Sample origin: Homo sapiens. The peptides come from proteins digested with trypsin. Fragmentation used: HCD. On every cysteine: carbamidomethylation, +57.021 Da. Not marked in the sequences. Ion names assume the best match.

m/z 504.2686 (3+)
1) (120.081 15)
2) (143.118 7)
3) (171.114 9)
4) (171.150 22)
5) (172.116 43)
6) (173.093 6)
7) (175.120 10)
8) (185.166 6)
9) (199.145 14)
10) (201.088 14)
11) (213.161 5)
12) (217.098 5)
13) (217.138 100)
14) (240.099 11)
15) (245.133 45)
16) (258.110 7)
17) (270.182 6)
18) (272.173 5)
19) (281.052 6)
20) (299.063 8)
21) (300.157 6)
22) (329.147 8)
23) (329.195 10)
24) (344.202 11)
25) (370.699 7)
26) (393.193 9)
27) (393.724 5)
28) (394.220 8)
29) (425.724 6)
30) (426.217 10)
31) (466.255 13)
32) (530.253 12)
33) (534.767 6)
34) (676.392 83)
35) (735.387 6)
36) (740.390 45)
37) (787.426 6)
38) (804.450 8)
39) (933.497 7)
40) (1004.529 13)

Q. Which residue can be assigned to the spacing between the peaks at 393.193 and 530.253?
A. Spacing 137.060 -> histidine (H), residue mass 137.059.

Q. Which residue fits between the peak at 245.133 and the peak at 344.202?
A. Between the peaks lies a gap of 99.069, matching valine (V), for which the residue mass is 99.068.

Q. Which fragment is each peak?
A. y_1+ (175.120), y_3+ (393.193), y_4+ (530.253), y_6+ (740.390), y_6++ (370.699), y_9++ (534.767), b_2+ (245.133), b_3+ (344.202), y_3-CH4SO+ (329.195), y_4-CH4SO+ (466.255), y_6-CH4SO+ (676.392), y_7-CH4SO+ (804.450), y_7-NH3++ (426.217), y_8-CH4SO+ (933.497), y_9-CH4SO+ (1004.529), a_2+ (217.138), int VA-CO (143.118), int VA (171.114), int VV-CO (171.150), int AE-CO (173.093), int LV-CO (185.166), int VV (199.145), int AE (201.088), int LV (213.161), int EQ-H2O (240.099), int EQ (258.110), int VVA (270.182), int VAE (300.157), int AEQ (329.147)

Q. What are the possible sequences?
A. MLVVAEQPLHAM[Oxidation]R, almost certain